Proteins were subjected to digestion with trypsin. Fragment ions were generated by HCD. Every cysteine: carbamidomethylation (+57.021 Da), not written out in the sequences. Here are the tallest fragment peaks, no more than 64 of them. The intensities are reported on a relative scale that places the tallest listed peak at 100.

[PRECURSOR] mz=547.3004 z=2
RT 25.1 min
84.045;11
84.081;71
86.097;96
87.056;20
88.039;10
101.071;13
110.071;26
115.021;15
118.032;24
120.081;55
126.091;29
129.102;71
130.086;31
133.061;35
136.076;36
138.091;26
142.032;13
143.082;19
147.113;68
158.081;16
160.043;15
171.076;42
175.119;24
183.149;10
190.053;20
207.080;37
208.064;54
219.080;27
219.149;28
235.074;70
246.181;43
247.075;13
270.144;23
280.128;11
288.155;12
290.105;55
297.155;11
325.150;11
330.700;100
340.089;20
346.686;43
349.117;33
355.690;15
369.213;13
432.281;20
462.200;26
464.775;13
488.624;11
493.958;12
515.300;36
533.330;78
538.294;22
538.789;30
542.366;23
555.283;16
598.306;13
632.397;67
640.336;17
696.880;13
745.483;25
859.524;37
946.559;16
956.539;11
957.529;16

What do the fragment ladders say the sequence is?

Taking the precursor at m/z 547.3004 with its charge of 2+, we get a neutral mass of 1092.586 Da.

y-ion ladder, read starting at the C-terminus, from H2O plus a proton (19.018):
y1 147.113: +128.095 = K
y2 246.181: +99.068 = V
y4 432.281: +186.100 = possibly S + V
y5 533.330: +101.049 = T
y6 632.397: +99.067 = V
y7 745.483: +113.086 = L/I
y8 859.524: +114.041 = N
y9 946.559: +87.035 = S
Difference between MH+ and the last y ion: 147.03 = M(+15.99)

Reading from the N-terminal end, the b series starts at a proton (1.007):
b2 235.074: +234.067 = possibly M(+15.99) + S
b3 349.117: +114.043 = N
b4 462.200: +113.083 = L/I

From these steps alone: M(ox)SNLVT<186.100>VK. Any L could be I.

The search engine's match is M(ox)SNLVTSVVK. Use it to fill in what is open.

186.100 Da is SV, whose residues add up to 186.100.
Whole peptide: calculated 1092.585 Da, measured 1092.586.

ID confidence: 0.99
Fragment ions: 84.081 = immonium K-NH3; 86.097 = immonium L/I; 87.056 = immonium N; 129.102 = y1-H2O; 130.086 = y1-NH3; 147.113 = y1; 171.076 = b2-CH4SO; 207.080 = a2; 235.074 = b2; 246.181 = y2; 270.144 = internal-VTS-H2O; 288.155 = internal-VTS; 349.117 = b3; 432.281 = y4; 462.200 = b4; 464.775 = y9-H2O++; 515.300 = p-CH4SO++; 533.330 = y5; 538.294 = p-H2O++; 538.789 = p-NH3++; 632.397 = y6; 745.483 = y7; 859.524 = y8; 946.559 = y9